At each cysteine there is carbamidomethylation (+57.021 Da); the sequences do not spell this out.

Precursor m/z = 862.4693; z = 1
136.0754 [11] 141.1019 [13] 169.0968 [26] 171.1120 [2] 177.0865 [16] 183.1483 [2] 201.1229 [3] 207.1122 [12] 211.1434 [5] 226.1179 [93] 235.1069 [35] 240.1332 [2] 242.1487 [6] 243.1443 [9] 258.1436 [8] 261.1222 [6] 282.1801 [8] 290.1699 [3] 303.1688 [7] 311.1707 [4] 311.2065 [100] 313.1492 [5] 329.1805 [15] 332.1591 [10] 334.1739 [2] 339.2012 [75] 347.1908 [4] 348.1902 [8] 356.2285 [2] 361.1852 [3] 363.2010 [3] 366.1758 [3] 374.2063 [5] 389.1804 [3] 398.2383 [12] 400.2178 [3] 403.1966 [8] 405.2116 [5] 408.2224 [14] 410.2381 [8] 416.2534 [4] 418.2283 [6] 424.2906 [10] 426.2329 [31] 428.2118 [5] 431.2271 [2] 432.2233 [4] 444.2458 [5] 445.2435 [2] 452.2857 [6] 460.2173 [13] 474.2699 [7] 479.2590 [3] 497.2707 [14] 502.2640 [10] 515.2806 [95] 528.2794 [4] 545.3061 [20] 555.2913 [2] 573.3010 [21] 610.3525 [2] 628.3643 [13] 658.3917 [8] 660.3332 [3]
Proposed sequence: YALPAGLSA, probability 99%
Modifications: none; Molecular formula: C40H63N9O12; Error: +2.8 ppm; Backbone bonds with an ion: 6 of 8; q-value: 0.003; Source protein: Tribbles homolog 3 (TRIB3, Q96RU7); Observed mass: 861.462 Da; Stretches of unproven order: Y1-A2, S8-A9
Ions assigned: Y immonium at 136.0754, y2 at 177.0865, a2 at 207.1122, internal-PAG at 226.1179, b2 at 235.1069, internal-GLS-H2O at 240.1332, internal-AGL at 242.1487, internal-GLS at 258.1436, internal-ALP at 282.1801, y3 at 290.1699, y4-H2O at 329.1805, internal-LPAG at 339.2012, y4 at 347.1908, b3 at 348.1902, y5-H2O at 400.2178, y5 at 418.2283, internal-PAGLS at 426.2329, b4 at 445.2435, y6-H2O at 497.2707, y6 at 515.2806, a6 at 545.3061, b6-H2O at 555.2913, b6 at 573.3010, y7-H2O at 610.3525, y7 at 628.3643

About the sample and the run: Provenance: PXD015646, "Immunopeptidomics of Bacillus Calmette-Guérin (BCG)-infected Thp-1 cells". Experimental condition: organism: Homo sapiens infected with Mycobacterium bovis BCG; strain: THP-1; material: macrophage-like cells (PMA-differentiated); treatment: infection with BCG-GFP; extract: HLA class I-bound peptides (W6/32 immunoprecipitation); fraction: pooled odd HPLC fractions. Digestion enzyme: none used. Instrument for these spectra: Orbitrap Fusion Lumos.